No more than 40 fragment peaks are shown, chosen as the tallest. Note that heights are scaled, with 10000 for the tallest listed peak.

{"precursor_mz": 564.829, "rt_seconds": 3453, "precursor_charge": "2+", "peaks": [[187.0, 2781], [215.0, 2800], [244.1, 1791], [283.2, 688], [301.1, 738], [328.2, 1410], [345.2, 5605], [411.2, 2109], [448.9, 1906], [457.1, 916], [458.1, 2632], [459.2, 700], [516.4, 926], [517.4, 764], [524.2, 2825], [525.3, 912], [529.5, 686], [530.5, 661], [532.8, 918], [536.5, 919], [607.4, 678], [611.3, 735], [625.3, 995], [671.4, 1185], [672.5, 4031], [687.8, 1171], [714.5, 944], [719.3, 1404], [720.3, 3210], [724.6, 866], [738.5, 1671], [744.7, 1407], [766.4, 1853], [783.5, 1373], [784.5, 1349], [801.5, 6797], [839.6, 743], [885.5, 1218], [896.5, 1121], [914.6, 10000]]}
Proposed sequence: DVLT[Formyl]ITLTPK (low, 55%) or DVLTIT[Formyl]LTPK (very low, 30%)
These differ only in where the modification sits.
Measured neutral mass: 1127.643 Da
Annotation (first sequence): [(187.0, "a(2)"), (215.0, "b(2)"), (244.1, "y(2)"), (328.2, "b(3)"), (345.2, "y(3)"), (448.9, "y(8)-H2O^2+"), (457.1, "b(4)"), (458.1, "y(8)^2+"), (671.4, "b(6)"), (672.5, "y(6)"), (766.4, "b(7)-H2O"), (783.5, "y(7)-H2O"), (801.5, "y(7)"), (885.5, "b(8)"), (896.5, "y(8)-H2O"), (914.6, "y(8)")]

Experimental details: The study's record names Mus musculus and Rattus norvegicus. Proteolysis: trypsin. Acquired with CID fragmentation. Fragment tolerance: 0.5 m/z.